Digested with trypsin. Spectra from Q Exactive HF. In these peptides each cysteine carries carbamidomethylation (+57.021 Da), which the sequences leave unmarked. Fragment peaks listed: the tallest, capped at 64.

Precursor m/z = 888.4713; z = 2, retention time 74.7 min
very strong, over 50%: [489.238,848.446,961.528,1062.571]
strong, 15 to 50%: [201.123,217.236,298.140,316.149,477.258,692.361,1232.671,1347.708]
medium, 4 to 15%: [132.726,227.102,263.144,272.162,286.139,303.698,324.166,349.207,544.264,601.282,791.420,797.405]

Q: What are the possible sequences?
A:
#1 ISDLDGLTIGVSQGATTK | 99%

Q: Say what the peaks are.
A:
b2	201.12
int. GLT	272.16
int. LDG	286.14
b3-H2O	298.14
b3	316.15
y3	349.21
y5	477.26
b5	544.26
b6	601.28
y7	692.36
y8	791.42
b8-H2O	797.41
y9	848.45
y10	961.53
y11	1062.57
y13	1232.67
y14	1347.71

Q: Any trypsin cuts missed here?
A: There are none.